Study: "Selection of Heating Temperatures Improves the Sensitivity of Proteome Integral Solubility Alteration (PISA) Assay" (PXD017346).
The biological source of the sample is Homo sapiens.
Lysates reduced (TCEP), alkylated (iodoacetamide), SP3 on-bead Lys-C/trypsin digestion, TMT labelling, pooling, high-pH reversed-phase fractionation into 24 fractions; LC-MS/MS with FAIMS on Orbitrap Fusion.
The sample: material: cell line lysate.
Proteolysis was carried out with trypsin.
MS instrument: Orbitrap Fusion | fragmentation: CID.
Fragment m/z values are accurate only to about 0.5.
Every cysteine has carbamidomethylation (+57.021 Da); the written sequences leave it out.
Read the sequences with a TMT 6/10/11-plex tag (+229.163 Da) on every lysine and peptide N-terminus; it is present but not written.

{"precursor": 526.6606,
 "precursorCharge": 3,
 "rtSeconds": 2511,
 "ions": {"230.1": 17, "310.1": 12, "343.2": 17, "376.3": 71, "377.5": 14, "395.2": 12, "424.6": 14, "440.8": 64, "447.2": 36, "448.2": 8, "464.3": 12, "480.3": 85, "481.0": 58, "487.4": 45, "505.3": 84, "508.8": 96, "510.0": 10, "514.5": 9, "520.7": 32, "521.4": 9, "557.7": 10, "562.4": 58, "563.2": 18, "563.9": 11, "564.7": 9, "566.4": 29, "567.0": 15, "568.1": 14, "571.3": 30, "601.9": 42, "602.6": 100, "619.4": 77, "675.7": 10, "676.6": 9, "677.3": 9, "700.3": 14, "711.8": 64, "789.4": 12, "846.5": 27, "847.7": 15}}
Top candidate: YLIGLGLGDAK, probability 0.99
PTMs: only the fixed ones; Mass error: +0.3 ppm; Explained intensity: 47%; Cleavages seen: 4 of 10; Order not shown by the fragments: Y1-G6, L7-G8
Peaks accounted for: 376.3 = y1, 395.2 = y6++ or b5++, 447.2 = y2, 448.2 = y2 13C, 480.3 = y8++ or b7++, 508.8 = b8++, 520.7 = parent-H2O+++, 562.4 = y3, 563.2 = y3 13C, 566.4 = b9++, 601.9 = b10++, 619.4 = y4 or b3, 789.4 = y6 or b5, 846.5 = b6